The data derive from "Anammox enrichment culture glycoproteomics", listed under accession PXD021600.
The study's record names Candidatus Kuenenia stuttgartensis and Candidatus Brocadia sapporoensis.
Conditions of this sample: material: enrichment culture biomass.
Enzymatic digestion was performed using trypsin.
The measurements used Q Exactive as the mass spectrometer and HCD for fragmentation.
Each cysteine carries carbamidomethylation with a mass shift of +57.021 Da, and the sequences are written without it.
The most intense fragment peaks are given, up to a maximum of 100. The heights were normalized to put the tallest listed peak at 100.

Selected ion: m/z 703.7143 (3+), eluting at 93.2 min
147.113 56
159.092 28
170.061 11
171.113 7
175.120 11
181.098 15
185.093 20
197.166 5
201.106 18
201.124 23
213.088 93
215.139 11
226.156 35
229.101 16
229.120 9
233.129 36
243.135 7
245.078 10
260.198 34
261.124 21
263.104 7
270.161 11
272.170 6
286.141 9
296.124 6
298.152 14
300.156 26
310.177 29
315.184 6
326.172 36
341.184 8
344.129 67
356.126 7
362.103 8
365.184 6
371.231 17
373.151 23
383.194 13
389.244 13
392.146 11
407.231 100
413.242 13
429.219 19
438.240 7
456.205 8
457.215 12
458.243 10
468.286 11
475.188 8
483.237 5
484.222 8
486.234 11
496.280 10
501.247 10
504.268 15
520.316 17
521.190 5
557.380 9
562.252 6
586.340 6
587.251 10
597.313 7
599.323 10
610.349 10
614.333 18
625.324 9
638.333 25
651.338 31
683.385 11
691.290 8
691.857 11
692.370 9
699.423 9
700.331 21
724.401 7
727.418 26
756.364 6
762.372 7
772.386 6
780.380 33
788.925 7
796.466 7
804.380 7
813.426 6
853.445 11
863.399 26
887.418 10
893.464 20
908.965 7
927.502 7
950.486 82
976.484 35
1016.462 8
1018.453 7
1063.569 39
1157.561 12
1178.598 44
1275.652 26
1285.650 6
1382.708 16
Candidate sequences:
#1 KWADILPKDDMLYLPYK (0.98)
Modifications: none; Formula: C101H153N21O26S; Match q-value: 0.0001; Protein: Hypothetical (Triheme) protein (KsCSTR_28140, Q1Q0T9); Taxon: Kuenenia stuttgartiensis; Neutral mass: 2108.121 Da; Stretches of unproven order: K1-W2, A3-D4
Peak assignments:
ion	m/z
y3	407.231
y1	147.113
y2	310.177
imm. W	159.092
int ADI	300.156
b6	727.418
int WAD	373.151
b5	614.333
y4	520.316
y11	1382.708
int ADIL	413.242
y9	1157.561
y14-H2O(2+)	853.445
y5	683.385
int WADI	486.234
y11(2+)	691.857
b4	501.247
int PKDDM	587.251
a6	699.423
int DDML	475.188
b4-NH3	484.222
int PKD	341.184
int DDM	362.103
y7	927.502
y6	796.466
b2	315.184
a5	586.340
y10	1285.650
b4-H2O	483.237
Looks chimeric with: MPDLGLEFDEIK, 2+, precursor 703.85. Ions: b2 229.101, y2 260.198, b3 344.129, y3 389.244, b4 457.215, y4 504.268, y5 651.338, b7 756.364, y6 780.380, y7 893.464, y8 950.486, b9 1018.453, y9 1063.569, y10 1178.598, y11 1275.652